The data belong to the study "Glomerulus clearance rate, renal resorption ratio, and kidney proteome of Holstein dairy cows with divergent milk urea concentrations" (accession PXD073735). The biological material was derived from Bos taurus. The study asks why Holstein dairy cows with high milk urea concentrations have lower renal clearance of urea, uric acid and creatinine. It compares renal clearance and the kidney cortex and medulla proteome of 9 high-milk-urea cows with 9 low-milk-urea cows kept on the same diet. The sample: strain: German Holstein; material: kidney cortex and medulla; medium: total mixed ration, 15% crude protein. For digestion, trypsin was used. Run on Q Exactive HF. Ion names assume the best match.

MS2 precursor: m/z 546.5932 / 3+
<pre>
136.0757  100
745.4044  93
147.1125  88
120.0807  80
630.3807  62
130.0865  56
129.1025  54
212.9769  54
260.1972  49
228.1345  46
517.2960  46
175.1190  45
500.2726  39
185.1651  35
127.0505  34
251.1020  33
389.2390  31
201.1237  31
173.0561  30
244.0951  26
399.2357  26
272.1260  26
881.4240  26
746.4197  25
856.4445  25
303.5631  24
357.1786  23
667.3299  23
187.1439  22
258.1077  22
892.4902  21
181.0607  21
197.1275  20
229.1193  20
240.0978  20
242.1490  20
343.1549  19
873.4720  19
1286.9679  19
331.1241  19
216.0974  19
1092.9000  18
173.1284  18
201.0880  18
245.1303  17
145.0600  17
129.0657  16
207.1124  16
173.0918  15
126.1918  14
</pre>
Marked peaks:
147.1125: y(1) +K
260.1972: y(2) +I
389.2390: y(3) +E
517.2960: y(4) +Q
630.3807: y(5) +L
745.4044: y(6) +D
873.4720: y(7) +Q
173.0561: b(2) +GD
272.1260: b(3) +V
129.1025: y(1)-H2O
130.0865: y(1)-NH3
500.2726: y(4)-NH3
856.4445: y(7)-NH3
145.0600: a(2)
201.1237: internal DL-CO
216.0974: internal SQ
228.1345: internal VQ
229.1193: internal DL
240.0978: internal QE-H2O
242.1490: internal LQ
251.1020: internal YS
258.1077: internal QE
331.1241: internal SQD
357.1786: internal QDL
136.0757: Y immonium
Rank 1: GDVQDYSQDLQEIK
Assignment confidence: 99%
Not ruled out: none
Elemental formula: C69H108N18O28
Calculated monoisotopic mass: 1636.7580 Da
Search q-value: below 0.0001
From protein: Mitochondrial proton/calcium exchanger protein (LETM1, Q0VCA3)
Location: 566-579
Measured neutral mass: 1636.758 Da